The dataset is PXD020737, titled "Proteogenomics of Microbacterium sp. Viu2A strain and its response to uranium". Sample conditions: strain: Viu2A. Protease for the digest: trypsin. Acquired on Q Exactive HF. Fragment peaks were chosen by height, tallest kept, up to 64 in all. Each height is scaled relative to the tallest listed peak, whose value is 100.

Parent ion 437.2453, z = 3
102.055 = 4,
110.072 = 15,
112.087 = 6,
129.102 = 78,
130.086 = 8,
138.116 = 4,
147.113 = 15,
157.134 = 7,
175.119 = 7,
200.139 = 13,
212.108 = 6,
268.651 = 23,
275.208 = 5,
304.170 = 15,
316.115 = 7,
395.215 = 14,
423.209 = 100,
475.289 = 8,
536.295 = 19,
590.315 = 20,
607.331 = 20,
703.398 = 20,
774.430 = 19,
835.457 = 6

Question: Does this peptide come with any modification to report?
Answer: Nope.

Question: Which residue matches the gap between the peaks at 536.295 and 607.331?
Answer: A gap of 71.036 fits alanine (A), residue mass 71.037.

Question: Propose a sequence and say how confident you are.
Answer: REHLAIDEAKK
Match probability: 99%

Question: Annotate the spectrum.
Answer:
- E immonium, 102.055
- H immonium, 110.072
- R-17 immonium, 112.087
- y1-18, 129.102
- y1-17, 130.086
- y1, 147.113
- int(AK), 200.139
- b3^2+, 212.108
- b4^2+, 268.651
- y2, 275.208
- b5^2+, 304.170
- int(DEA), 316.115
- a3, 395.215
- b3, 423.209
- y4, 475.289
- b4, 536.295
- y5, 590.315
- b5, 607.331
- y6, 703.398
- y7, 774.430